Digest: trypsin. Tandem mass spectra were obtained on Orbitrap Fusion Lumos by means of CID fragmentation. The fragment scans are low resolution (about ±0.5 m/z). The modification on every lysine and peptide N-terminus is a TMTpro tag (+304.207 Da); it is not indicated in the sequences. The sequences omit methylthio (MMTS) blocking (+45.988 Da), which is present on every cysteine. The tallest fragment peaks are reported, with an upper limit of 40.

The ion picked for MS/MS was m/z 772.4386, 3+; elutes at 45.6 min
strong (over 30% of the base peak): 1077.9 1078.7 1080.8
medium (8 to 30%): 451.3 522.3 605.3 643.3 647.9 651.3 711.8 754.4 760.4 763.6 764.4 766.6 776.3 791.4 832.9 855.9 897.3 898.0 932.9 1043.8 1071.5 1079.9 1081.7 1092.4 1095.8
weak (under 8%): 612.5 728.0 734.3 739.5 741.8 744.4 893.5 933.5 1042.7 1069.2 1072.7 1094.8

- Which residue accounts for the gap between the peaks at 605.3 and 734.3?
  The separation is 129.0, consistent with glutamate (E) at residue mass 129.0.

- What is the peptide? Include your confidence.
  GQDEGKAQELEAK (99%)

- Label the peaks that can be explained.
  451.3 [y1] | 522.3 [y2] | 651.3 [y3] | 764.4 [y4] | 893.5 [y5] | 855.9 [y10++] | 605.3 [b3] | 734.3 [b4] | 612.5 [b6++] | 647.9 [b7++] | 711.8 [b8++] | 776.3 [b9++] | 832.9 [b10++] | 897.3 [b11++] | 932.9 [b12++] | 791.4 [b5 or y9++] | 766.6 [p-H2O+++]

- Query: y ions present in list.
  y1, y2, y3, y4, y5 and y10.

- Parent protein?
  Surfeit locus protein 6 (SURF6, O75683), residues 255 to 267.

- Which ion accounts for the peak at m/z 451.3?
  Peak at m/z 451.3, assigned y1: the last residue (K), charge 1+.